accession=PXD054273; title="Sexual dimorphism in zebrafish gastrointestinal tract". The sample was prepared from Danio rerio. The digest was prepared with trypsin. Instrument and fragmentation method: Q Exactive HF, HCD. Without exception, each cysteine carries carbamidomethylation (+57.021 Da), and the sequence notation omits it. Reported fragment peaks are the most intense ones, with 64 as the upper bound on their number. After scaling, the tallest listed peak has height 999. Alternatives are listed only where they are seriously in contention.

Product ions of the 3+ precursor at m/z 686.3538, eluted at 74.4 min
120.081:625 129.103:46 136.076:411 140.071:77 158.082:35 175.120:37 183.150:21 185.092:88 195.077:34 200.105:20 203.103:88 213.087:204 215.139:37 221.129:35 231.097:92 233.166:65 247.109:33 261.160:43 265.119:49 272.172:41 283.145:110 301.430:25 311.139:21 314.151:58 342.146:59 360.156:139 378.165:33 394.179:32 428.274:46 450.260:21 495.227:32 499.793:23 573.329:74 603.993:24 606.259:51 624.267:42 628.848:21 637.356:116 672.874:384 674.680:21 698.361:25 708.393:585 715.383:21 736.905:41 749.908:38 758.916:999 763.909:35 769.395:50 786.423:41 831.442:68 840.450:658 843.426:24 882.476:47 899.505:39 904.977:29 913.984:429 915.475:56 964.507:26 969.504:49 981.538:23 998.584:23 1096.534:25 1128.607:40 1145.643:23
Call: ETFYTAAQFVLATGERPR
ID confidence: 0.99
Chemical formula: C93H141N25O28
Calculated monoisotopic mass: 2056.0378 Da
Intensity explained: 85%
Neutral mass: 2056.040 Da
Residues whose order the peaks leave open: T13-E15
Peak assignments: 120.081 [immonium F]; 136.076 [immonium Y]; 175.120 [y1]; 200.105 [internal-AQ]; 203.103 [a2]; 213.087 [b2-H2O]; 231.097 [b2]; 247.109 [internal-YT-H2O]; 265.119 [internal-YT]; 272.172 [y2]; 283.145 [internal-FY-CO]; 311.139 [internal-FY]; 360.156 [b3-H2O]; 378.165 [b3]; 428.274 [y3]; 450.260 [y8^2+]; 499.793 [y9^2+]; 573.329 [y10^2+]; 624.267 [b5-H2O]; 628.848 [y11-NH3^2+]; 637.356 [y11^2+]; 672.874 [y12^2+]; 698.361 [y6-NH3]; 708.393 [y13^2+]; 715.383 [y6]; 749.908 [y14-H2O^2+]; 758.916 [y14^2+]; 769.395 [y7-NH3]; 786.423 [y7]; 831.442 [y15-H2O^2+]; 840.450 [y15^2+]; 882.476 [y8-NH3]; 899.505 [y8]; 904.977 [y16-H2O^2+]; 913.984 [y16^2+]; 964.507 [y17^2+]; 998.584 [y9]; 1128.607 [y10-NH3]; 1145.643 [y10]